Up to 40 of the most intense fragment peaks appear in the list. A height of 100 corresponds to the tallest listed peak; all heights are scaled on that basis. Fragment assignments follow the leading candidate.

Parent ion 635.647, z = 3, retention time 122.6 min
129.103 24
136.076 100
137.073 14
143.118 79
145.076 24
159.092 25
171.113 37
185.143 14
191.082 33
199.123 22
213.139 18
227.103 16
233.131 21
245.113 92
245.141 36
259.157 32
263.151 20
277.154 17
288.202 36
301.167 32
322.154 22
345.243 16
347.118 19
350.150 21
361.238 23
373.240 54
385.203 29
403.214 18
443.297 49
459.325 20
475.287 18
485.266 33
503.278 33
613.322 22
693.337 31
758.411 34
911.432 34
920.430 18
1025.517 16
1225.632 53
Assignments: 443.297 = y4 | 758.411 = y7 | 1225.632 = y11 | 613.322 = y11^2 | 693.337 = y12^2 | 171.113 = b2 | 129.103 = y1-18 | 143.118 = a2 | 136.076 = imm. Y | 159.092 = imm. W
Candidate sequences:
  AVYWC(+57.02)PELQAEDPAKK (confidence 0.90)
Calculated monoisotopic mass: 1903.9138 Da
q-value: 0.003
Protein's organism: Physcomitrium patens
Observed mass: 1903.919 Da
Order not fixed by the main ion series: A1-V2, Y3-W4, P6-Q9, A10-D12, P13-K16

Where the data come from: Source species: Physcomitrium patens. Recorded for this sample: material: protonema; treatment: low light; mixed genotypes: wild type background (plastid roGFP2 sensor line) and gr1 knockout. Digest: trypsin. Tandem mass spectra were obtained on Q Exactive by means of HCD fragmentation.